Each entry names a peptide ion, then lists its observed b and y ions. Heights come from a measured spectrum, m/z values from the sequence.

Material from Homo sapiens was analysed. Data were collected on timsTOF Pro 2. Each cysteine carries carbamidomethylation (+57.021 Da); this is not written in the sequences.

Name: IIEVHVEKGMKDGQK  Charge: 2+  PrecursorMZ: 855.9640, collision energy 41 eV
447.220,71 y4
592.345,44 b5
763.377,62 y7
891.472,100 y8
1119.583,56 y10
1264.708,64 b11

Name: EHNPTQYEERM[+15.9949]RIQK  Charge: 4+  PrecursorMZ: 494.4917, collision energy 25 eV
267.109,65 b2
381.152,72 b3
544.357,51 y4
579.252,54 b5
634.824,48 y9^2
698.854,100 y10^2
870.374,32 b7

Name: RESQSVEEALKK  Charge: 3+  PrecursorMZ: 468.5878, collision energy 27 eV
275.208,26 y2
286.151,9 b2
294.640,23 b5^2
373.183,41 b3
388.292,7 y3
408.696,17 b7^2
408.745,17 y7^2
459.329,25 y4
501.242,100 b4
588.274,88 b5
588.372,38 y5
629.325,10 b11^2
687.342,40 b6
717.414,97 y6
816.385,25 b7
816.483,22 y7
903.515,7 y8
945.427,15 b8
1016.464,9 b9
1129.548,11 b10

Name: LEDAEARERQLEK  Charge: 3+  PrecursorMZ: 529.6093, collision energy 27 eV
358.161,23 b3
515.294,27 y8^2
558.241,35 b5
579.815,24 y9^2
615.333,50 y10^2
629.278,14 b6
672.847,100 y11^2
720.857,24 b12^2
737.368,32 y12^2

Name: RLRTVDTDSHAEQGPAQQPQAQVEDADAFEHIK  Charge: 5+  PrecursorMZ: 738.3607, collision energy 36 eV
371.222,86 b6^2
397.256,77 y3
479.259,53 b8^2
522.775,77 b9^2
523.251,81 y9^2
526.298,46 y4
587.772,60 y10^2
591.305,75 b10^2
626.823,52 b11^2
637.307,55 y11^2
673.367,43 y5
691.345,65 b12^2
701.336,40 y12^2
741.437,51 b6
744.404,50 y6
755.374,51 b13^2
783.885,71 b14^2
832.411,25 b15^2
849.410,57 y15^2
859.431,25 y7
867.930,60 b16^2
930.468,40 y8
931.959,57 b17^2
957.511,28 b8
995.988,100 b18^2
1045.495,57 y9
1061.514,52 y19^2
1174.537,98 y10
1273.606,29 y11
1401.664,13 y12
1472.693,26 b27^2
1472.702,49 y13
1531.690,42 y28^2
1697.813,28 y15

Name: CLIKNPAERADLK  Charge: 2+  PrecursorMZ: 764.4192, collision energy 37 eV
274.122,56 b2
387.206,83 b3
602.362,19 y5
629.344,100 b5
797.434,43 b7
802.442,68 y7
899.495,94 y8
926.476,46 b8
1013.537,79 y9
1082.578,68 b9
1141.632,85 y10
1254.716,45 y11
1268.642,60 b11
1367.801,22 y12
1381.726,17 b12

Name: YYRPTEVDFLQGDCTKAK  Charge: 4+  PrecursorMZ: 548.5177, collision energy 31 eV
304.165,36 y5^2
346.245,51 y3
361.679,41 y6^2
390.189,54 y7^2
447.293,35 y4
454.219,50 y8^2
483.235,50 b3
510.761,70 y9^2
512.740,43 b8^2
584.295,79 y10^2
586.275,43 b9^2
607.323,73 y5
641.808,59 y11^2
681.336,44 b5
691.343,50 y12^2
722.350,49 y6
755.864,64 y13^2
779.372,100 y7
806.388,71 y14^2
810.378,84 b6
854.914,13 y15^2
907.430,69 y8
909.446,21 b7
1020.514,59 y9
1024.473,43 b8
1171.542,5 b9
1282.610,22 y11
1284.626,36 b10

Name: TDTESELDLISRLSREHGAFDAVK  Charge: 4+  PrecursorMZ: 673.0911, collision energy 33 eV
217.082,67 b2
317.218,49 y3
318.130,79 b3
432.245,62 y4
447.172,85 b4
534.204,67 b5
565.291,13 y10^2
579.314,42 y5
650.351,50 y6
707.372,41 y7
743.400,100 y13^2
776.331,72 b7
891.358,50 b8
900.000,49 y16^2
1056.022,70 b19^2
1186.614,20 y21^2

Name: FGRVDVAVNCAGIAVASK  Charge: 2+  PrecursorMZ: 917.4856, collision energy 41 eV
305.182,90 y3
404.250,37 y4
475.287,100 y5
575.294,91 b5
645.393,34 y7
745.399,41 b7
844.468,55 b8
990.504,66 y10
1089.572,63 y11
1246.600,60 b12
1359.684,34 b13

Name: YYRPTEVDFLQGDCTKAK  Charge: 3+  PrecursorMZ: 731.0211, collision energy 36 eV
346.245,77 y3
454.219,100 y8^2
455.227,77 b7^2
483.235,55 b3
510.761,100 y9^2
512.740,88 b8^2
584.295,34 y10^2
586.275,48 b9^2
607.323,71 y5
642.817,64 b10^2
722.350,39 y6
735.357,53 b12^2
779.372,88 y7
810.378,45 b6
907.430,87 y8
909.446,67 b7
987.457,66 b16^2
1020.514,40 y9
1024.473,90 b8
1167.583,42 y10
1171.542,39 b9
1282.610,7 y11
1412.684,21 b11